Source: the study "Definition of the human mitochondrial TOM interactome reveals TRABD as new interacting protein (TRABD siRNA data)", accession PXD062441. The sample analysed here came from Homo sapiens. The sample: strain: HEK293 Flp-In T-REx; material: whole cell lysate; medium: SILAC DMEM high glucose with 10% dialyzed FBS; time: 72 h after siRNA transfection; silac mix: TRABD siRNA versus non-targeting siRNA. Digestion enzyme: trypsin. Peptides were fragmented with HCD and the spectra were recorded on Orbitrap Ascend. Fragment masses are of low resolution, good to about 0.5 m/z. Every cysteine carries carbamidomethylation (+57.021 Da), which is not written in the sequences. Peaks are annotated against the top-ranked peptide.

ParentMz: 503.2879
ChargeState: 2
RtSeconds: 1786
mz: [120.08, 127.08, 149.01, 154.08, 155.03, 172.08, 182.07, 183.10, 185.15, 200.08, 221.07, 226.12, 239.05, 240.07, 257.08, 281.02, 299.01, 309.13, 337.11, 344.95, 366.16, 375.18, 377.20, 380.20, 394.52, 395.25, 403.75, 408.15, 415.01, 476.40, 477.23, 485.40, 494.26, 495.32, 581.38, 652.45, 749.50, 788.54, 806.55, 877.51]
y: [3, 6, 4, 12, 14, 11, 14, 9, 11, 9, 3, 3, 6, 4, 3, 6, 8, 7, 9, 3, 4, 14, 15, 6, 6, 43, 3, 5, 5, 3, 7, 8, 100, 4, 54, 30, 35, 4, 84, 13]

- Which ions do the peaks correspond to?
  - 185.15: y1
- 395.25: y3
- 581.38: y5
- 652.45: y6
- 749.50: y7
- 375.18: y7++
- 806.55: y8
- 403.75: y8++
- 877.51: y9
- 200.08: b2
- 257.08: b3
- 377.20: y3-H2O
- 476.40: y4-H2O
- 477.23: y4-NH3
- 788.54: y8-H2O
- 182.07: b2-H2O
- 239.05: b3-H2O
- 337.11: b4-NH3
- 408.15: b5-NH3
- 172.08: a2

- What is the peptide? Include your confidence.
  QAGPASVPLR[Label:13C(6)15N(4)]
Match confidence: almost certain, 99%

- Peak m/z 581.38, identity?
  Assignment for m/z 581.38: y5, i.e. the last 5 residues (SVPLR), charge 1+.